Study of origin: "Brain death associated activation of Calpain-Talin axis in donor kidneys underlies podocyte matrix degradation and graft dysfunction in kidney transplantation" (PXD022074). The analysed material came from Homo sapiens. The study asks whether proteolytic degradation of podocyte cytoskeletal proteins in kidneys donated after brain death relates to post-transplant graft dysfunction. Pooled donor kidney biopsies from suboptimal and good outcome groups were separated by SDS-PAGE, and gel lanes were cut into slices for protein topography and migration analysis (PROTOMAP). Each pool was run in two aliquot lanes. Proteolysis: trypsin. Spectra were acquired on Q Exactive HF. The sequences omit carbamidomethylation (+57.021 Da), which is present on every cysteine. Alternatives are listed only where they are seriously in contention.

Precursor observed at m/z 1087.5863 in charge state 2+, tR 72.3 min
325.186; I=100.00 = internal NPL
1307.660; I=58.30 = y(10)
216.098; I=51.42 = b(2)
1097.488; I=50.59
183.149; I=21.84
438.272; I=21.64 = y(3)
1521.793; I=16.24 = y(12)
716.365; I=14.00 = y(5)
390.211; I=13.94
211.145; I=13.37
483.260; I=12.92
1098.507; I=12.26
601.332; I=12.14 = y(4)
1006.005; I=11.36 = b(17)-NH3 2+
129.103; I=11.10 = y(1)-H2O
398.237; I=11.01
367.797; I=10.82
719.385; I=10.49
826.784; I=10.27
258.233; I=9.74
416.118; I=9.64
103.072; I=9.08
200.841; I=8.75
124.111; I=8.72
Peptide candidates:
1) TNPLNITLPFSFIDYYKK - 90%
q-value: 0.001; Source protein: Heat shock 70 kDa protein 12A (HSPA12A, O43301); Protein's organism: Homo sapiens; Precursor neutral mass: 2173.158 Da; Order taken from the database: T1-N2, P3-I6, T7-L8, P9-I13, Y16-K18